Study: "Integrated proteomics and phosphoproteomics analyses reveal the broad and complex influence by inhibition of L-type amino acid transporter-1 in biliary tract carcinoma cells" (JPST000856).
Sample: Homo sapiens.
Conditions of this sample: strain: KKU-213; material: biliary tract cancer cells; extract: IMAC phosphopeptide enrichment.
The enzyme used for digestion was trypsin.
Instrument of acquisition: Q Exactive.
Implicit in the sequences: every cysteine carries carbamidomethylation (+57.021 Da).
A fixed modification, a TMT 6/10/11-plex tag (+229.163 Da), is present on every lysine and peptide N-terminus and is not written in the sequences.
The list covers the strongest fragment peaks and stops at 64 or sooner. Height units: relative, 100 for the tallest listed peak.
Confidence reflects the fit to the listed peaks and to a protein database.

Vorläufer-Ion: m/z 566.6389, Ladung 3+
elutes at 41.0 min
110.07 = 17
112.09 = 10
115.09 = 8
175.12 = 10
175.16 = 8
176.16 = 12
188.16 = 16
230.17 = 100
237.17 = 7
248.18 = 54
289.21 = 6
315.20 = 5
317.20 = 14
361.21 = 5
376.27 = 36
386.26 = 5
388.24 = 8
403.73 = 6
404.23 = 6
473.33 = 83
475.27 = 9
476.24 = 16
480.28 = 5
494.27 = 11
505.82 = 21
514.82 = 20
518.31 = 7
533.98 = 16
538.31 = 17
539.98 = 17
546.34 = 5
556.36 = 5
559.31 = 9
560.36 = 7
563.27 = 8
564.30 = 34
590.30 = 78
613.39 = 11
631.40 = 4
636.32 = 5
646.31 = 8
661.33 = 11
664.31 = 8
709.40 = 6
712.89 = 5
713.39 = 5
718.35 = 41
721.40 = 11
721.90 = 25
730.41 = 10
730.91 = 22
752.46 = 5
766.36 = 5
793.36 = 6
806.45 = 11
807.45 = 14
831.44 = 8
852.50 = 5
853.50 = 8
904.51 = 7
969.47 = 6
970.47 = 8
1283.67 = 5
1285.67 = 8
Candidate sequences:
* SASDAGIRGT[Phospho]PK (very strong, 99%)
Mods: phosphorylation on T10 | Calculated monoisotopic mass: 1696.8915 Da | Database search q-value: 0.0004 | Measured neutral mass: 1696.895 Da
Peaks accounted for:
intact tag 230.17
y2+ 473.33
b4+ 590.30
b6+ 718.35
y1+ 376.27
b10-H3PO4++ 564.30
y8-H3PO4++ 505.82
precursor-H3PO4+++ 533.98
b1+ 317.20
y4-H3PO4+ 613.39
b5+ 661.33
b8++ 494.27
imm R-NH3 112.09
b3+ 475.27
b7+ 831.44
b2+ 388.24
y2++ 237.17
a1+ 289.21
y3-H3PO4+ 556.36